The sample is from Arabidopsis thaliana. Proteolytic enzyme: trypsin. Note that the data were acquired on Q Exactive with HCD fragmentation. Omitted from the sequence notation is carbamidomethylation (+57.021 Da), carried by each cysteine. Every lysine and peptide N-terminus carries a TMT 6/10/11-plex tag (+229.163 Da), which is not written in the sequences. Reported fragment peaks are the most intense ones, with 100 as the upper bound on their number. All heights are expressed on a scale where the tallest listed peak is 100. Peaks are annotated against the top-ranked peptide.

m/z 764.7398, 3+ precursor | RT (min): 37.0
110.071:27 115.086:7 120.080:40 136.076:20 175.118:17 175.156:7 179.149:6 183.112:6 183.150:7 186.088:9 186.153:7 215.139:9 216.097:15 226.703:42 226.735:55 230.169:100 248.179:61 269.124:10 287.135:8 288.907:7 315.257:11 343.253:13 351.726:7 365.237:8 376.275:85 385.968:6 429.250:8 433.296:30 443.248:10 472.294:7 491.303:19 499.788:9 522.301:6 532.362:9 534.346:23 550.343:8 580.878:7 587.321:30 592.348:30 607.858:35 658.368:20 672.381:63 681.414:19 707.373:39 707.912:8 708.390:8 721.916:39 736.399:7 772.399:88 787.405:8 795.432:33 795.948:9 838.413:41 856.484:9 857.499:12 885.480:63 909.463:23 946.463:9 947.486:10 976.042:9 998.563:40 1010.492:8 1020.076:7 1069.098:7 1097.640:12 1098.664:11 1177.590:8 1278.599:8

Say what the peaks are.
376.275: y1+ +K, 491.303: y2+ +D, 592.348: y3+ +T, 707.373: y4+ +D, 838.413: y5+ +M, 909.463: y6+ +A, 1010.492: y7+ +T, 343.253: b1+ +I, 472.294: b2+ +E, 587.321: b3+ +N[Deamidated], 772.399: b5+ +AN, 885.480: b6+ +I, 998.563: b7+ +L, 1097.640: b8+ +V, 315.257: a1+, 857.499: a6+, 269.124: internal ANT-H2O, 287.135: internal ANT, 230.169: tag ion

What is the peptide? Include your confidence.
1. IEN[Deamidated]ANILVANTAMDTDK (0.99)

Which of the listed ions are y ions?
y1, y2, y3, y4, y5, y6 and y7.

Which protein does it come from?
T-complex protein 1 subunit beta (CCT2, Q940P8), residues 227 to 243.

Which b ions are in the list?
b1, b2, b3, b5, b6, b7 and b8.